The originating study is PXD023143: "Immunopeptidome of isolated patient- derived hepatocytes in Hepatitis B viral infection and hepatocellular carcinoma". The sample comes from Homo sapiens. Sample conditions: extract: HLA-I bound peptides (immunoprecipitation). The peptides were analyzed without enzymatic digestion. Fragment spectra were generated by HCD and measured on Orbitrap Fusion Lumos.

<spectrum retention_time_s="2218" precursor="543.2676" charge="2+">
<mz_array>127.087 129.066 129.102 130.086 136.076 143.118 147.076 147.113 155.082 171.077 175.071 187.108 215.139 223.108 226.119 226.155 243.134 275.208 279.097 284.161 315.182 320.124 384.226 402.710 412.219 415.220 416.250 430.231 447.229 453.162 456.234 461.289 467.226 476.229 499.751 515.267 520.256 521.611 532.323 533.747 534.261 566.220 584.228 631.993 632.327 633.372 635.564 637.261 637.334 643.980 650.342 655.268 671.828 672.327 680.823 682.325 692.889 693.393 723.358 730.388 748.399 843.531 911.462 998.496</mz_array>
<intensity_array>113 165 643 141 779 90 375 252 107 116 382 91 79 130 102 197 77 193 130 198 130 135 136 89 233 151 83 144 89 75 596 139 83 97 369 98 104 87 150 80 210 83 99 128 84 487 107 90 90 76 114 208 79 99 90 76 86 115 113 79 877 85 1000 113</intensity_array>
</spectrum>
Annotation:
ion	m/z
y1+	147.113
y2+	275.208
y3+	461.289
y4+	532.323
y5+	633.372
y6+	748.399
y7+	911.462
y7++	456.234
y8+	998.496
y8++	499.751
b2+	175.071
b4+	453.162
y1-H2O+	129.102
y1-NH3+	130.086
y6-H2O+	730.388
y7-H2O++	447.229
b3-H2O+	320.124
a2+	147.076
p-H2O++	534.261
YD internal	279.097
WK internal	315.182
imm. Y	136.076
Rank 1: SSYDTAWKK - secure, 99%
Elemental formula: C49H72N12O16 | Calculated mass: 1084.5189 Da | Precursor mass error: +1.6 ppm | Intensity explained: 61% | Backbone bonds with an ion: 8 of 8 | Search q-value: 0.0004 | Protein's organism: Homo sapiens | Precursor neutral mass: 1084.521 Da | Residues the ladder does not order: none